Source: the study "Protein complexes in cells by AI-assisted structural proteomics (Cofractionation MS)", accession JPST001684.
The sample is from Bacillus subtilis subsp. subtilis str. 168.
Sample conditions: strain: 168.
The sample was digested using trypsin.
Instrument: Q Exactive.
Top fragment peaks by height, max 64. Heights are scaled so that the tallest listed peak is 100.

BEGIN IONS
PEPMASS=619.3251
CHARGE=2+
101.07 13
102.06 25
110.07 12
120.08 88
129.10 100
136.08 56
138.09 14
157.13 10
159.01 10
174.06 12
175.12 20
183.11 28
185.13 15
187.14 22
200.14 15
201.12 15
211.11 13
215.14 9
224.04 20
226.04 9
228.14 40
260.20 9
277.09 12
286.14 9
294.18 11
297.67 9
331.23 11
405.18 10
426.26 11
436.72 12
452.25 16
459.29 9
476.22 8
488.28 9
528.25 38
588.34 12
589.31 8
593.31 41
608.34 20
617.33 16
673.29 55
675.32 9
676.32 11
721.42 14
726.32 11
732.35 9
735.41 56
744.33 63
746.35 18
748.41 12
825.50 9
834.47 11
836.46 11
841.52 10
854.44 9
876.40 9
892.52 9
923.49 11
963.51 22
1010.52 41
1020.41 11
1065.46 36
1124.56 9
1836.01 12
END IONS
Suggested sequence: LNSSDLGVSAFK, 99%
PTMs: none; Molecular formula: C54H88N14O19; Precursor mass error: +0.5 ppm; Protein: Flagellar hook-associated protein 2 (fliD, P39738)
Peak annotations: 120.08 [immonium F], 129.10 [y(1)-H2O], 200.14 [a(2)], 211.11 [b(2)-NH3], 228.14 [b(2)], 286.14 [int DLG], 294.18 [y(2)], 452.25 [y(4)], 608.34 [y(6)], 721.42 [y(7)], 836.46 [y(8)], 923.49 [y(9)], 1010.52 [y(10)], 1124.56 [y(11)]